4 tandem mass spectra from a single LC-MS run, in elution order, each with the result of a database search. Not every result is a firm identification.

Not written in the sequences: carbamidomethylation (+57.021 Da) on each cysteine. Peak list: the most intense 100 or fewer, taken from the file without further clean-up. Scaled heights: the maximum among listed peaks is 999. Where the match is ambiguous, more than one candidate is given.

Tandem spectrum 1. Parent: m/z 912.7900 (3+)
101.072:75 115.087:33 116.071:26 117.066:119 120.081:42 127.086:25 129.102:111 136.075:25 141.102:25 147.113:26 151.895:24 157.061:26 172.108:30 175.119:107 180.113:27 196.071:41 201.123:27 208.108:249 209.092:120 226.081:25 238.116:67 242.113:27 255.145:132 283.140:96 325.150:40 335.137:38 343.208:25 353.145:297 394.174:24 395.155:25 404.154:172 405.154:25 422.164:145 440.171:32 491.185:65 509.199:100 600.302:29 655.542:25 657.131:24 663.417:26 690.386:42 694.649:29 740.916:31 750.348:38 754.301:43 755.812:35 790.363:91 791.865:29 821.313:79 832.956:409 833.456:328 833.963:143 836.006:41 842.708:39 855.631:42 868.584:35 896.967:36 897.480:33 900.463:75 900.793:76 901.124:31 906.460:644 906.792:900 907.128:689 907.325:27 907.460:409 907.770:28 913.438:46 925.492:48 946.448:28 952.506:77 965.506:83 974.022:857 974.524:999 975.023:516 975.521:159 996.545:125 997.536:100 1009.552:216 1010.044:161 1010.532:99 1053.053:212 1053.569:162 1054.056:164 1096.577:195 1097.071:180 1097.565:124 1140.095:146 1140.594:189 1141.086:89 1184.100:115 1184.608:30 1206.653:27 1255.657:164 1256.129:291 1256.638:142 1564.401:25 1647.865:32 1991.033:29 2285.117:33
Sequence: Q[Deamidated]PGSSSSSAPGQPSTGVARPTVSSGPVPR
Confidence: 0.75
Other possibilities: QPGSSSSSAPGQPSTGVARPTVSSGPVPR via the M+1 peak [0.10]
Organism: Homo sapiens
Assigned peaks for the leading candidate: 101.072: imm. Q, 175.119: y1, 201.123: internal-TV, 209.092: b2-18, 242.113: internal-PGS, 255.145: y2-17, 283.140: internal-PGQ, 353.145: b4-18, 440.171: b5-18, 690.386: y14(2+), 740.916: y15(2+), 832.956: y17(2+), 833.456: y17(2+) isotope, 833.963: y17(2+) 2nd isotope, 925.492: y19(2+), 965.506: y20-17(2+), 974.022: y20(2+), 974.524: y20(2+) isotope, 975.023: y20(2+) 2nd isotope, 975.521: y20(2+) 3rd isotope, 996.545: y10, 1009.552: y21(2+), 1053.053: y22(2+), 1096.577: y23(2+), 1097.071: y23(2+) isotope, 1097.565: y23(2+) 2nd isotope, 1140.095: y24(2+), 1140.594: y24(2+) isotope, 1206.653: y12-17, 1255.657: y27(2+), 1647.865: y17-17

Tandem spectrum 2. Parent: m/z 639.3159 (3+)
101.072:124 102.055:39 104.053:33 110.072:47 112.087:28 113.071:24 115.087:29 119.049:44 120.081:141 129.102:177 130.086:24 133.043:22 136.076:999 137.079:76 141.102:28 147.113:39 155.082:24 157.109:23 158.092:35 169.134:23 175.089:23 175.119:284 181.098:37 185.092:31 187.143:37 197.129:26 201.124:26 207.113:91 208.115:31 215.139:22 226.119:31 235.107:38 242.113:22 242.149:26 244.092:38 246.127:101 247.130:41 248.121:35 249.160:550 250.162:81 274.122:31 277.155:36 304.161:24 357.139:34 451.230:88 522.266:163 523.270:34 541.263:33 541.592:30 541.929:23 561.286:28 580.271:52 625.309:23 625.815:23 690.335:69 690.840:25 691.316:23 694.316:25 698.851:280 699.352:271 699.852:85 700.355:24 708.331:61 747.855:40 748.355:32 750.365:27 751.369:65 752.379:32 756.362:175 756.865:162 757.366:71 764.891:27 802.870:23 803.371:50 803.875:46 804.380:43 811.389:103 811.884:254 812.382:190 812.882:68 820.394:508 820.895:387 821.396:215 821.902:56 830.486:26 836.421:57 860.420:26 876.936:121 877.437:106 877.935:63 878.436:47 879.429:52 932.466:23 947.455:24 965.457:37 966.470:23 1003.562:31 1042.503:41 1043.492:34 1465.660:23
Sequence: YIQDFQREKQEFER
Confidence: 0.99
Explained intensity: 74%
Bond coverage: 11 of 13
Organism: Homo sapiens
Assigned peaks: 101.072: imm. Q, 102.055: imm. E, 112.087: imm. R-17, 120.081: imm. F, 136.076: imm. Y, 137.079: imm. Y isotope, 157.109: y1-18, 158.092: y1-17, 175.119: y1, 226.119: y3(2+), 242.149: internal-IQ, 244.092: internal-QD, 249.160: a2, 250.162: a2 isotope, 277.155: b2, 304.161: y2, 451.230: y3, 561.286: y8(2+), 580.271: y4, 690.335: y10-17(2+), 690.840: y10-17(2+) isotope, 698.851: y10(2+), 699.352: y10(2+) isotope, 699.852: y10(2+) 2nd isotope, 700.355: y10(2+) 3rd isotope, 708.331: y5, 747.855: y11-17(2+), 748.355: y11-17(2+) isotope, 756.362: y11(2+), 756.865: y11(2+) isotope, 757.366: y11(2+) 2nd isotope, 811.389: y12-18(2+), 811.884: y12-17(2+), 812.382: y12-17(2+) isotope, 812.882: y12-17(2+) 2nd isotope, 820.394: y12(2+), 820.895: y12(2+) isotope, 821.396: y12(2+) 2nd isotope, 821.902: y12(2+) 3rd isotope, 836.421: y6, 876.936: y13(2+), 877.437: y13(2+) isotope, 877.935: y13(2+) 2nd isotope, 878.436: y13(2+) 3rd isotope, 947.455: y7-18

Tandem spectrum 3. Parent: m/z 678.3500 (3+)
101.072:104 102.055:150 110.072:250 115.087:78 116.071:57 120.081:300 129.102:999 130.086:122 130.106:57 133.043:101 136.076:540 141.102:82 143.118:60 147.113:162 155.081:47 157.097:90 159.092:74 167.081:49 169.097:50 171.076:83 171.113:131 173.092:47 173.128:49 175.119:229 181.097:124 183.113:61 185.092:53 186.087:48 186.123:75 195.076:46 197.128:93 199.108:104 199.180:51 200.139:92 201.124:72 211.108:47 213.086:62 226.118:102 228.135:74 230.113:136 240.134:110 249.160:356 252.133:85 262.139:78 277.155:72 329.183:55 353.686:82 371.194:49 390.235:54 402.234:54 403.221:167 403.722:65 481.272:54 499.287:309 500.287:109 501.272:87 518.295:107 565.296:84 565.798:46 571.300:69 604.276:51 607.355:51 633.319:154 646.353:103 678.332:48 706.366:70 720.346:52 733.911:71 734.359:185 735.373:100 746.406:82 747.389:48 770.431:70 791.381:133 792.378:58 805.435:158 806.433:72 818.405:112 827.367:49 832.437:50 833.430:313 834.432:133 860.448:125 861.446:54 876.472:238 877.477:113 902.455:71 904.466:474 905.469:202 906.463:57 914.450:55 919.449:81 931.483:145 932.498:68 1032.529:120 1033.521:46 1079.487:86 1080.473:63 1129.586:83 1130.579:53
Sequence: IWRDYVAPTANLDQKDK
Confidence: 0.90
Explained intensity: 46%
Bond coverage: 13 of 16
Organism: Homo sapiens
Assigned peaks: 101.072: imm. Q, 129.102: y1-18, 130.086: y1-17, 130.106: y1-18 isotope, 136.076: imm. Y, 147.113: y1, 159.092: imm. W, 262.139: y2, 390.235: y3, 518.295: y4, 565.296: y10(2+), 565.798: y10(2+) isotope, 571.300: b4, 633.319: y5, 706.366: a5, 734.359: b5, 746.406: y6, 805.435: a6, 806.433: a6 isotope, 833.430: b6, 834.432: b6 isotope, 860.448: y7, 861.446: y7 isotope, 876.472: a7, 877.477: a7 isotope, 904.466: b7, 905.469: b7 isotope, 914.450: y8-17, 931.483: y8, 1032.529: y9, 1129.586: y10

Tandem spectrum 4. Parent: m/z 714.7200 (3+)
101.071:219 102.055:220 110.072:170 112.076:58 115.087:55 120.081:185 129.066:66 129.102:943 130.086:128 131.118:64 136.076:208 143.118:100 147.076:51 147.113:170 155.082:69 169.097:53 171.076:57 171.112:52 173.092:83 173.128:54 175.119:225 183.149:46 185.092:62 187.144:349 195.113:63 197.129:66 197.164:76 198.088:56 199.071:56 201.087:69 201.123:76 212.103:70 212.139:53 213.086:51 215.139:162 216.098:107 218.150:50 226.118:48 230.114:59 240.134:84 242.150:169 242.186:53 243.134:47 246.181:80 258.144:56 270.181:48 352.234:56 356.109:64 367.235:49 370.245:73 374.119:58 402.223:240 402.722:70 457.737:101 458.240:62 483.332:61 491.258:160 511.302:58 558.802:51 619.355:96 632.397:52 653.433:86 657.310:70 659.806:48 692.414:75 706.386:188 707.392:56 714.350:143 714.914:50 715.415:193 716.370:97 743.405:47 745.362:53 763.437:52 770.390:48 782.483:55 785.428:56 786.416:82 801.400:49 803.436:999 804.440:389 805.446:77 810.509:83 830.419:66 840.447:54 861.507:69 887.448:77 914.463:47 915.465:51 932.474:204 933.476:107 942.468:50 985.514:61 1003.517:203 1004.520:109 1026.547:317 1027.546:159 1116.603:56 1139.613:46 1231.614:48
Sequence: KLQLGIEEDLAEPSKSQTR
Confidence: 0.99
Explained intensity: 47%
Bond coverage: 13 of 18
Organism: Homo sapiens
Assigned peaks: 101.071: imm. Q, 102.055: imm. E, 175.119: y1, 242.186: b2, 352.234: b3-18, 356.109: internal-EED-18, 370.245: b3, 374.119: internal-EED, 402.223: y7(2+), 402.722: y7(2+) isotope, 457.737: y8-18(2+), 458.240: y8-18(2+) isotope, 483.332: b4, 491.258: y4, 558.802: y10(2+), 619.355: y5, 653.433: b6, 706.386: y6, 707.392: y6 isotope, 745.362: y13(2+), 782.483: b7, 785.428: y7-18, 786.416: y7-17, 803.436: y7, 804.440: y7 isotope, 805.446: y7 2nd isotope, 830.419: y15(2+), 914.463: y8-18, 915.465: y8-18 isotope, 932.474: y8, 933.476: y8 isotope, 942.468: y17-17(2+), 985.514: y9-18, 1003.517: y9, 1004.520: y9 isotope, 1026.547: b9, 1027.546: b9 isotope, 1116.603: y10

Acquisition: The sample originates from Homo sapiens. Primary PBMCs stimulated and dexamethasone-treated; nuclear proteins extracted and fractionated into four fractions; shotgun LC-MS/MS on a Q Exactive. Sample conditions: material: peripheral blood mononuclear cells; treatment: inflammatory stimulation plus dexamethasone; extract: nuclear proteins; method: Q Exactive LC-MS/MS. Cleaved with trypsin. These are HCD spectra.